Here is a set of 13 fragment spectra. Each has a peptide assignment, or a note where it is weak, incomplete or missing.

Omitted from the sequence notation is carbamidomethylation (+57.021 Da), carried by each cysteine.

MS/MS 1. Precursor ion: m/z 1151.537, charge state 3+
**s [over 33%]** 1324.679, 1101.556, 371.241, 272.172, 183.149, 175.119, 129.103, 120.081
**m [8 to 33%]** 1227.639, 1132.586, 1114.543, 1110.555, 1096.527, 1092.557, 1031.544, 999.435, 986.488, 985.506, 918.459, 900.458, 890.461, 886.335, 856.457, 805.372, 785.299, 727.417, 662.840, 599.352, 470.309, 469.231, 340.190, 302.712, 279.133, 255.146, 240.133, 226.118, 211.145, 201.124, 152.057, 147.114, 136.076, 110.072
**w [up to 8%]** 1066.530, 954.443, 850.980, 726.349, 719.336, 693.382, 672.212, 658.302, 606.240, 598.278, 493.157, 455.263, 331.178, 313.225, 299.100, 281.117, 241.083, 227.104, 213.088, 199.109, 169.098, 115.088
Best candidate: KAIDDDFILTIS[+79.9663]DNEEDIPLEEEQEVVPR selected as M+1 (0.60); or KAIDDDFILTIS[+79.9663]DN[+0.9840]EEDIPLEEEQEVVPR (0.30); or KAIDDDFILT[+79.9663]ISDNEEDIPLEEEQEVVPR selected as M+1 (0.05)
Precursor neutral mass: 3451.589 Da (M+1 peak)
Assigned peaks under the best match: 120.081 is immonium F | 175.119 is y1 | 183.149 is IP-CO internal | 211.145 is IP internal | 255.146 is y2-NH3 | 272.172 is y2 | 313.225 is b3 | 340.190 is PLE internal | 371.241 is y3 | 469.231 is PLEE internal | 470.309 is y4 | 493.157 is DDDF internal | 598.278 is PLEEE internal | 599.352 is y5 | 658.302 is b6 | 662.840 is y11 2+ | 727.417 is y6 | 805.372 is b7 | 856.457 is y7 | 890.461 is a8 | 900.458 is b8-H2O | 918.459 is b8 | 954.443 is y16-NH3 2+ | 985.506 is y8 | 999.435 is b17-NH3 2+ | 1031.544 is b9 | 1096.527 is y9-H2O | 1114.543 is y9 | 1132.586 is b10 | 1227.639 is y10 | 1324.679 is y11

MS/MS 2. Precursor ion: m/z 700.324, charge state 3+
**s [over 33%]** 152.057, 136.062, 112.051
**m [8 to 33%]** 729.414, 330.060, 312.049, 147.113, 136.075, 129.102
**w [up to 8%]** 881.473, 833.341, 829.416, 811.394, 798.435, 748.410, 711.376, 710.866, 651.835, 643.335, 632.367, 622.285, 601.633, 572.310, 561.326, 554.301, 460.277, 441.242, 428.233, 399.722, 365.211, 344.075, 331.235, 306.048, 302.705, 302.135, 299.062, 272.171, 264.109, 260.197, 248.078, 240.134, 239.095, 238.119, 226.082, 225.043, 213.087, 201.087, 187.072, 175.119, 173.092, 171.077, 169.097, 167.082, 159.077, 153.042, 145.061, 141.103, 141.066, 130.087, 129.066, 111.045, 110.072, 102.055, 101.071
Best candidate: GEKKEEGAEGSTS[+79.9663]PATEALK (0.90)
Calculated mass: 2097.9467 Da
Backbone bonds with an ion: 9 of 19
Precursor neutral mass: 2097.950 Da
Assigned peaks: 102.055 is immonium E | 129.102 is y1-H2O | 130.087 is y1-NH3 | 147.113 is y1 | 159.077 is a2 | 187.072 is b2 | 260.197 is y2 | 331.235 is y3 | 365.211 is y7 2+ | 399.722 is y8-H3PO4 2+ | 460.277 is y4 | 561.326 is y5 | 572.310 is b5 | 632.367 is y6 | 729.414 is y7 | 798.435 is y8-H3PO4 | 811.394 is b8-H2O

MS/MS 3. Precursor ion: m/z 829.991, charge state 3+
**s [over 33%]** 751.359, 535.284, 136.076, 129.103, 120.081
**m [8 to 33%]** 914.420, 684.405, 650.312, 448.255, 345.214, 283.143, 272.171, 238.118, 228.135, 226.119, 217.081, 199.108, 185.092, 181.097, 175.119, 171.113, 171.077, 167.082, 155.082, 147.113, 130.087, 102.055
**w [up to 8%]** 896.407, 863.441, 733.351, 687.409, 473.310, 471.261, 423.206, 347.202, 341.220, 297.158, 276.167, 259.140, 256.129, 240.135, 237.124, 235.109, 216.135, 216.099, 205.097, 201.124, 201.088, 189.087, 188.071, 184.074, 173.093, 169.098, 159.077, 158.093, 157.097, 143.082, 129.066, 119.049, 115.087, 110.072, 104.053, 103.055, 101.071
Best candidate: unidentified
Precursor neutral mass: 2486.951 Da

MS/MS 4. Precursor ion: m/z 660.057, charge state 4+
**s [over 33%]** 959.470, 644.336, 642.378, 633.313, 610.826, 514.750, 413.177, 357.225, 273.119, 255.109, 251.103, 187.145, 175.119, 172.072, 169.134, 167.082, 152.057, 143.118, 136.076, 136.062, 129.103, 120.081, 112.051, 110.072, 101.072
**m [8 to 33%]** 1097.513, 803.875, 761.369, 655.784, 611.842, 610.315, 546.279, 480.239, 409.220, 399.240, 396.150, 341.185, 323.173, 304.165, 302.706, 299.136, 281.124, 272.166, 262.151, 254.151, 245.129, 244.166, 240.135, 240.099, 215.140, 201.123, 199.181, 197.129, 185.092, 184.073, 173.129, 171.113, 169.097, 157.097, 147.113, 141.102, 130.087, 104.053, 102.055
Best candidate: no reliable match
Precursor neutral mass: 2636.199 Da

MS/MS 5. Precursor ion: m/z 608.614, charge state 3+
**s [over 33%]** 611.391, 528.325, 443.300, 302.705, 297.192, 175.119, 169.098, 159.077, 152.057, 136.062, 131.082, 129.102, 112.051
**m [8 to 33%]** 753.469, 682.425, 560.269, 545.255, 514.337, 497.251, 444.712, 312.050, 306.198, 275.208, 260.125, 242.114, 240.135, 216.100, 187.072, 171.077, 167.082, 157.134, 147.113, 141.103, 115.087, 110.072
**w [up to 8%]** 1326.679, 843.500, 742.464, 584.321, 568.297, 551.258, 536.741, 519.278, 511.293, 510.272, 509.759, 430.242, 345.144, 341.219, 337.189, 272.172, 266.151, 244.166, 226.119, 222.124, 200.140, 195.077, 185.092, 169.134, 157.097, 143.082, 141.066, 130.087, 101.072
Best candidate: unknown
Precursor neutral mass: 1822.820 Da

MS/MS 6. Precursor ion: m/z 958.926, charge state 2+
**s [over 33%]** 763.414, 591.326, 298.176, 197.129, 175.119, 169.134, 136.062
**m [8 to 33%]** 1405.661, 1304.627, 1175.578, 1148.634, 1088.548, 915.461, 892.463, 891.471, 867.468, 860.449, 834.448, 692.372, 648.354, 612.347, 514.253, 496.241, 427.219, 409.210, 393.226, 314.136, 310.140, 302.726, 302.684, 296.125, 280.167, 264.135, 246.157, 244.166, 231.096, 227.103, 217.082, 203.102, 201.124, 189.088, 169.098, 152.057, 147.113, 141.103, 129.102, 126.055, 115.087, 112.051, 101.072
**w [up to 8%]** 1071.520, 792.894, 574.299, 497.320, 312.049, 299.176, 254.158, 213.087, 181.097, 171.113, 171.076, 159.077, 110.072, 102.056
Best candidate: unidentified
Precursor neutral mass: 1915.837 Da

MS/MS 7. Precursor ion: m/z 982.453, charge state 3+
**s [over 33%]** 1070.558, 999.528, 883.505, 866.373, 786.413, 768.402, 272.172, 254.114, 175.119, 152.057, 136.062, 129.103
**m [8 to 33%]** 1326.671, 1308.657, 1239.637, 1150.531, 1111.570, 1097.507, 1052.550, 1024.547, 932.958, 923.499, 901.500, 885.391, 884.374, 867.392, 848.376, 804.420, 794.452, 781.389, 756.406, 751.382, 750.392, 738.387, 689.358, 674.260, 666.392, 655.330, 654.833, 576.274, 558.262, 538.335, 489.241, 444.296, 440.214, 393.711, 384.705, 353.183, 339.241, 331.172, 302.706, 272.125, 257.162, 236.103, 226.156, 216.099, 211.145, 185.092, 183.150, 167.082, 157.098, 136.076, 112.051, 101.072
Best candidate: no peptide assigned
Precursor neutral mass: 2944.337 Da

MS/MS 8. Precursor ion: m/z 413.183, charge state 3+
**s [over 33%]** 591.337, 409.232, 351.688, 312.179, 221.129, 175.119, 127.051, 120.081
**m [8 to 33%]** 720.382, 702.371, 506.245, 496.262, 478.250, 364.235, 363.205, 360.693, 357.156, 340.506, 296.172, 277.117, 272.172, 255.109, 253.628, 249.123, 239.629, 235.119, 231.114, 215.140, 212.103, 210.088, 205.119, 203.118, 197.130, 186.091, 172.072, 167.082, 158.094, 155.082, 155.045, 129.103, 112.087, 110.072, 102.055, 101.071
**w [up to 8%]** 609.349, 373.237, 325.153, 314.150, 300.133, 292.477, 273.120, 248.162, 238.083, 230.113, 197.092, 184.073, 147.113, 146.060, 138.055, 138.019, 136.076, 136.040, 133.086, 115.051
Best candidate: GNTFEIS[+79.9663]PHR (0.99)
Calculated mass: 1236.5289 Da
Backbone bonds with an ion: 5 of 9
Precursor neutral mass: 1236.527 Da
Assigned peaks: 102.055 is immonium E | 110.072 is immonium H | 112.087 is immonium R-NH3 | 120.081 is immonium F | 155.045 is b2-NH3 | 158.094 is y1-NH3 | 172.072 is b2 | 175.119 is y1 | 205.119 is y3 2+ | 221.129 is TF-CO internal | 231.114 is TF-H2O internal | 235.119 is PH internal | 239.629 is y4-H3PO4 2+ | 249.123 is TF internal | 255.109 is b3-H2O | 273.120 is b3 | 277.117 is FE internal | 296.172 is y5-H3PO4 2+ | 312.179 is y2 | 360.693 is y6-H3PO4 2+ | 409.232 is y3 | 478.250 is y4-H3PO4 | 591.337 is y5-H3PO4 | 720.382 is y6-H3PO4

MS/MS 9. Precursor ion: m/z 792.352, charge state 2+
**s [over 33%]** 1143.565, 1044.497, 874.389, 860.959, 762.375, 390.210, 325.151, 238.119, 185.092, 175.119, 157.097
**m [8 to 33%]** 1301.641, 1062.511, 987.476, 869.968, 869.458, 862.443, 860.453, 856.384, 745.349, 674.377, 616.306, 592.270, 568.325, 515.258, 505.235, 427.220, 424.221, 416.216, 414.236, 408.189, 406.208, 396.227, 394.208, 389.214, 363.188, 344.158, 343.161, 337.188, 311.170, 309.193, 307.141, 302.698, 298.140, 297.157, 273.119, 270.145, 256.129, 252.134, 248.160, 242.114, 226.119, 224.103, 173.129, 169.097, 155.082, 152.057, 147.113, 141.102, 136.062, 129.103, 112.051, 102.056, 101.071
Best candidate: SPGTVGLEETGS[+79.9663]VDR (0.80); or SPGTVGLEET[+79.9663]GSVDR (0.15)
The doubt is over which residue is modified.
Precursor neutral mass: 1582.689 Da
Assigned peaks under the best match: 102.056 is immonium E | 155.082 is PG internal | 157.097 is a2 | 175.119 is y1 | 185.092 is b2 | 224.103 is b3-H2O | 238.119 is PGT-H2O internal | 242.114 is b3 | 256.129 is PGT internal | 273.119 is y2-NH3 | 325.151 is b4-H2O | 343.161 is b4 | 389.214 is y3 | 424.221 is b5-H2O | 515.258 is y5-H3PO4 | 616.306 is y6-H3PO4 | 745.349 is y7-H3PO4 | 874.389 is y8-H3PO4 | 987.476 is y9-H3PO4 | 1044.497 is y10-H3PO4 | 1143.565 is y11-H3PO4 | 1301.641 is y13-H3PO4

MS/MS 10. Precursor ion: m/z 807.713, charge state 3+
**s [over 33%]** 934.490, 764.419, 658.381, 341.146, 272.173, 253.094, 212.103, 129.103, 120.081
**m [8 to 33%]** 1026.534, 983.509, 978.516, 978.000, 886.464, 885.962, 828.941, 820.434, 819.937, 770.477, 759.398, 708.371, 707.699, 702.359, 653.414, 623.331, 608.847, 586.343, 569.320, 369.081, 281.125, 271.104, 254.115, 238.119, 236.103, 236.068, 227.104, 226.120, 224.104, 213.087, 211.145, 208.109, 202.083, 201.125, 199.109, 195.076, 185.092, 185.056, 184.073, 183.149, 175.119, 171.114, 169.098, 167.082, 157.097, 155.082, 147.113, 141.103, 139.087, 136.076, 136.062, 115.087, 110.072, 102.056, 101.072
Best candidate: no confident match
Precursor neutral mass: 2420.117 Da

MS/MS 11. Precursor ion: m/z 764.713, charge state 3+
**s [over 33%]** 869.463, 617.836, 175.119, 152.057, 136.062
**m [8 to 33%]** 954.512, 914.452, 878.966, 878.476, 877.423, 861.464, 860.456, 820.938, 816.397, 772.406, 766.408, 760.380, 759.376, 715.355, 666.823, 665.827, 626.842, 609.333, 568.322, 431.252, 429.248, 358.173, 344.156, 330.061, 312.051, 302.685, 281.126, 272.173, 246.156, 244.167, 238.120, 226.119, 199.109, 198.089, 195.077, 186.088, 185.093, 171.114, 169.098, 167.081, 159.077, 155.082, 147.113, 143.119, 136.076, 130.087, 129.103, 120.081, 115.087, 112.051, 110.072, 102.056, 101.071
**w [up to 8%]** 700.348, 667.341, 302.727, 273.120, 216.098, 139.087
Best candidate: none found
Precursor neutral mass: 2291.117 Da

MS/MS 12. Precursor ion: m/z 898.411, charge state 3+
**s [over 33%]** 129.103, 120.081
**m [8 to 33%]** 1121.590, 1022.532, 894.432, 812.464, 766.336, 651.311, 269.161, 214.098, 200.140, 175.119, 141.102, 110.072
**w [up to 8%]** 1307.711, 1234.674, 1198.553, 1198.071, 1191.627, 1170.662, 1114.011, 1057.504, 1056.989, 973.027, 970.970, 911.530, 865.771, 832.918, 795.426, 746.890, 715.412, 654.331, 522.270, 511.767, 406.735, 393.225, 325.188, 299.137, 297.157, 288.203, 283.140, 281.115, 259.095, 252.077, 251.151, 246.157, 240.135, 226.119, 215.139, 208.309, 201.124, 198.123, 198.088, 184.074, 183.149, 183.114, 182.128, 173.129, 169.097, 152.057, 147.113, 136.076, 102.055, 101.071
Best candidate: AKS[+79.9663]VNGDFEGDEELVKKDEEFAR selected as M+1 (0.99)
Calculated mass: 2691.2065 Da
Backbone bonds with an ion: 17 of 22
Precursor neutral mass: 2692.211 Da (M+1 peak)
Assigned peaks: 102.055 is immonium E | 120.081 is immonium F | 175.119 is y1 | 182.128 is b2-H2O | 183.114 is b2-NH3 | 184.074 is b3 2+ | 200.140 is b2 | 246.157 is y2 | 259.095 is EE internal | 269.161 is b3-H3PO4 | 393.225 is y3 | 511.767 is y8 2+ | 522.270 is y4 | 651.311 is y5 | 654.331 is b7-H3PO4 | 746.890 is y12 2+ | 766.336 is y6 | 832.918 is y14 2+ | 894.432 is y7 | 970.970 is y16 2+ | 1022.532 is y8 | 1056.989 is y18 2+ | 1057.504 is y18 2+ 13C | 1114.011 is y19 2+ | 1121.590 is y9 | 1198.071 is y21-H3PO4 2+ | 1198.553 is y21-H3PO4 2+ 13C | 1234.674 is y10

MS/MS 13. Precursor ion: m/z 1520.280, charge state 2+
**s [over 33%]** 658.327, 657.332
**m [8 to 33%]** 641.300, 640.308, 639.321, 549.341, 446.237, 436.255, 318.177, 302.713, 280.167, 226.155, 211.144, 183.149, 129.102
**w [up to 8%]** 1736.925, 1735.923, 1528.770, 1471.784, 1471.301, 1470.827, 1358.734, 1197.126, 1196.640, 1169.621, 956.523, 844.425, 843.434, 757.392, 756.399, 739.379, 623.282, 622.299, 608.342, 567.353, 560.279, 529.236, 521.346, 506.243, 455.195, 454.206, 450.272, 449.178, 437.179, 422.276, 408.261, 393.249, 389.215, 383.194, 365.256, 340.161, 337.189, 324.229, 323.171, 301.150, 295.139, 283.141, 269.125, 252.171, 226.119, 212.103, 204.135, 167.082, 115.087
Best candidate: unidentified
Precursor neutral mass: 3038.545 Da

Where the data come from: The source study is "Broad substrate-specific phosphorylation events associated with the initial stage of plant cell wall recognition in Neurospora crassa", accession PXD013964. This one is from Neurospora crassa. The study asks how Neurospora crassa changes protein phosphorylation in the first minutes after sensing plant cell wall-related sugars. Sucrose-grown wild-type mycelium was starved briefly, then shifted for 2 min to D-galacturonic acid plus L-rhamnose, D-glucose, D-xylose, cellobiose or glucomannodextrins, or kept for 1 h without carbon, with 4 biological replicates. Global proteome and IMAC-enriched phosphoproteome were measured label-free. The measurements were made on Q Exactive.